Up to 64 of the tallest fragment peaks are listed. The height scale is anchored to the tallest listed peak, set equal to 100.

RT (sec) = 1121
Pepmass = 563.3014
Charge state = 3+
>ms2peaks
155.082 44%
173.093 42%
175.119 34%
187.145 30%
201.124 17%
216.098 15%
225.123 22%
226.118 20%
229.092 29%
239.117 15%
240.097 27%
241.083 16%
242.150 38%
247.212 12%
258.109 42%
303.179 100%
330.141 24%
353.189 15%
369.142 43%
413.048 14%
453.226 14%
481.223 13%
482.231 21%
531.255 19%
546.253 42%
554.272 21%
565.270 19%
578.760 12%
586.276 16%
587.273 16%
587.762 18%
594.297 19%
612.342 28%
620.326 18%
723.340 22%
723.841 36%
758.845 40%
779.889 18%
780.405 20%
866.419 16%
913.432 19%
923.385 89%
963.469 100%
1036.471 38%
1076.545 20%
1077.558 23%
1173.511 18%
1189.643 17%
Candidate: IQEQLISQQSEEKK
P(correct): 90%
PTMs: none; Molecular formula: C71H122N20O27; Theoretical neutral mass: 1686.8788 Da
Peak assignments:
963.469,y8
242.150,b2
612.342,b5
225.123,b2-NH3
482.231,b4-NH3
1076.545,y9
620.326,y5
1189.643,y10
353.189,b3-H2O

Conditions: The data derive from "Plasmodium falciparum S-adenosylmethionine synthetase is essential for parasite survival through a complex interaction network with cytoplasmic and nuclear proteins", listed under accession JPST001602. Experimental condition: organism: Plasmodium falciparum; strain: NF54; extract: streptavidin pull-down of biotinylated proteins; method: nanoLC-MS/MS Orbitrap Exploris 480 DDA positive mode. The protease used was trypsin. Spectra were acquired by HCD fragmentation.